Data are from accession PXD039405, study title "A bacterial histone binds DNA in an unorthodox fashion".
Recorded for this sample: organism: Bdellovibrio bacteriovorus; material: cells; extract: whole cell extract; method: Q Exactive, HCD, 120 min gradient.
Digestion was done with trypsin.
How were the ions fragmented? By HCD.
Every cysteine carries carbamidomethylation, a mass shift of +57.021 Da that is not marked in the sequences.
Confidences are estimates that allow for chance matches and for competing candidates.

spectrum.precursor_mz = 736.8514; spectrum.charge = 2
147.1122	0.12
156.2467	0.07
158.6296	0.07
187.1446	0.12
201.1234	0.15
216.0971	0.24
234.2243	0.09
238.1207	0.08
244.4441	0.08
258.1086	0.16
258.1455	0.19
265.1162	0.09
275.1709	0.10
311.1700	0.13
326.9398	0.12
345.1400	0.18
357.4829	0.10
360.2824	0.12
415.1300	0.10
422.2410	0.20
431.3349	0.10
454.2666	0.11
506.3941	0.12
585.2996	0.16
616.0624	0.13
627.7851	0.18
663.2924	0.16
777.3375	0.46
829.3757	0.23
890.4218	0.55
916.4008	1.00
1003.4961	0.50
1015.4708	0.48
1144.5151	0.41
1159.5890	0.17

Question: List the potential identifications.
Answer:
#1 LSQEVSEDYFQK: 99%

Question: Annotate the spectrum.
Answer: y1 = 147.11; b2 = 201.12; internal SQ = 216.10; internal QE = 258.11; y2-NH3 = 258.15; y2 = 275.17; b3-H2O = 311.17; internal SQE = 345.14; y3 = 422.24; y4 = 585.30; y10-H2O++ = 627.79; y6 = 829.38; y7 = 916.40; y8 = 1015.47; y9 = 1144.52

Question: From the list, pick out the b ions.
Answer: b2.

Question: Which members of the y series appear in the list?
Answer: y1, y2, y3, y4, y6, y7, y8 and y9.

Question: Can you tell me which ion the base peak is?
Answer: The annotation at m/z 916.4008 is y7, which stands for the last 7 residues (SEDYFQK), charge 1+.